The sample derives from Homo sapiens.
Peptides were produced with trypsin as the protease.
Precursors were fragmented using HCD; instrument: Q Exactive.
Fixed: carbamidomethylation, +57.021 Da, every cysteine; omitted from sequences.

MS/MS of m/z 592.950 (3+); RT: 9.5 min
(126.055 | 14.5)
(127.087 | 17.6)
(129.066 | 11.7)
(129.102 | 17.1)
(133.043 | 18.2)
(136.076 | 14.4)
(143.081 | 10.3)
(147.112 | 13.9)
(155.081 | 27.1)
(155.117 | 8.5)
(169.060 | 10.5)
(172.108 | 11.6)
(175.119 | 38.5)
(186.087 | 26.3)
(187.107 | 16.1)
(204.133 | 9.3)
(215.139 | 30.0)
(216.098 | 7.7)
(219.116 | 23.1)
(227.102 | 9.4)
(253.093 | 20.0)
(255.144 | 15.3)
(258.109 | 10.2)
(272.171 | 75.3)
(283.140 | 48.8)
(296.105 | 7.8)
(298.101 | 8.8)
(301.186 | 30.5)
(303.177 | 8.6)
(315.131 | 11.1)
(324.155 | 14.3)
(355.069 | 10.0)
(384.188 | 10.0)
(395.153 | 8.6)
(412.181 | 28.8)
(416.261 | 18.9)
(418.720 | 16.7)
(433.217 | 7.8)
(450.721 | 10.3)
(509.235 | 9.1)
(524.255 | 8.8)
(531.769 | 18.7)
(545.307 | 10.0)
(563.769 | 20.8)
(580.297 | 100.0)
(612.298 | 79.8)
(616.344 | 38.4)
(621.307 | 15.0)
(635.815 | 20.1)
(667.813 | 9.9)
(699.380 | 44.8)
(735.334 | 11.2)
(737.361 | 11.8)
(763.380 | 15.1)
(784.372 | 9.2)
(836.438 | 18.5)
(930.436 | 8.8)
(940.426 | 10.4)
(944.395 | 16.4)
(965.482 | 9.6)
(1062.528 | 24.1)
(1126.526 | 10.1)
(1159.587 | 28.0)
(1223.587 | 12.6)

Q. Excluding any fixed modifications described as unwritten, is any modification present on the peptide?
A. Yes, the peptide bears oxidation on M11.

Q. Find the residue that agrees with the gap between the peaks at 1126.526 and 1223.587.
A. With a residue mass of 97.053, proline (P) matches the gap of 97.061.

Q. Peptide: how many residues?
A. Residues: 16.

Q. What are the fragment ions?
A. 175.119 y1 +R | 303.177 y2 +Q | 416.261 y3 +L | 545.307 y4 +E | 616.344 y5 +A | 763.380 y6 +M(ox) | 450.721 y7(2+) +H | 1126.526 y9 +PE | 563.769 y9(2+) | 1223.587 y10 +P | 612.298 y10(2+) | 143.081 b2 +AA | 699.380 y6-CH4SO | 836.438 y7-CH4SO | 418.720 y7-CH4SO(2+) | 965.482 y8-CH4SO | 1062.528 y9-CH4SO | 531.769 y9-CH4SO(2+) | 1159.587 y10-CH4SO | 580.297 y10-CH4SO(2+) | 667.813 y11-H2O(2+) | 283.140 int. PGQ | 315.131 int. GQE | 324.155 int. EPP | 412.181 int. PGQE | 509.235 int. PGQEP

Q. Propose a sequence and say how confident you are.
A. {"AAPGQEPPEHM(ox)AELQR": "secure"}

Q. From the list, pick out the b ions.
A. b2.